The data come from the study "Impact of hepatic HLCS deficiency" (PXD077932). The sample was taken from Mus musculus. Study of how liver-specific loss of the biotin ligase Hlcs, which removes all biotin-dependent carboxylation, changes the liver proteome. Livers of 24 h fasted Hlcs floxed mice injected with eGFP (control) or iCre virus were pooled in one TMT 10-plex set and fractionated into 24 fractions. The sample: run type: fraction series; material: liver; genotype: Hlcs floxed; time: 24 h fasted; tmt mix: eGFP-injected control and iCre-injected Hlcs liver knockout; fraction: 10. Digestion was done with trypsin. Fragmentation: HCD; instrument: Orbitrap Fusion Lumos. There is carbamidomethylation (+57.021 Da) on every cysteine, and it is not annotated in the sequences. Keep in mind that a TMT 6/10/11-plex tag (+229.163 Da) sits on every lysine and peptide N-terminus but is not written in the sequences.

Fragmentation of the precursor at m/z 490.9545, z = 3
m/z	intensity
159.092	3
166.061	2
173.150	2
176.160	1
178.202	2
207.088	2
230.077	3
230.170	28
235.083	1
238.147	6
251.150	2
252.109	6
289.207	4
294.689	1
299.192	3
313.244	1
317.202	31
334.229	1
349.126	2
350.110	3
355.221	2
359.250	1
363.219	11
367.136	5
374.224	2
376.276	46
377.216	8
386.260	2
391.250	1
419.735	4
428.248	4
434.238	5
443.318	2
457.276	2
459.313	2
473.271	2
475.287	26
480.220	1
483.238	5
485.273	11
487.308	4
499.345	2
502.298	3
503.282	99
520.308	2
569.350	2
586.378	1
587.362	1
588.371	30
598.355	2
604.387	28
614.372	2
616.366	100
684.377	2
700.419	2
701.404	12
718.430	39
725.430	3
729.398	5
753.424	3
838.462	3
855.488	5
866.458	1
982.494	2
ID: SWLHNDLK
Probability: 0.99
Molecular formula: C62[13C]8H109N15[15N]2O17
Precursor mass error: +1.4 ppm
Intensity explained: 85%
Bond coverage: 7 of 7
Protein match: NADH-ubiquinone oxidoreductase 75 kDa subunit, mitochondrial (Ndufs1, Q91VD9)
Position in protein: 421-428
Residues whose order the peaks leave open: none
Marked peaks: b3 616.366, b2 503.282, y1 376.276, y4 718.430, b1 317.202, a3 588.371, y3 604.387, cleaved tag 230.170, a2 475.287, y4-NH3 701.404, b4(2+) 377.216, int(HN) 252.109, b5(2+) 434.238, y5 855.488, b6-NH3(2+) 483.238, int(HND) 367.136, a1 289.207, y5(2+) 428.248, y5-NH3(2+) 419.735, imm(W) 159.092, b4 753.424, a4 725.430, int(ND) 230.077, y5-NH3 838.462, b3-H2O 598.355, b6 982.494, y4-H2O 700.419, int(LH) 251.150, y3-NH3 587.362, int(LHND) 480.220, y3-H2O 586.378, y1-NH3 359.250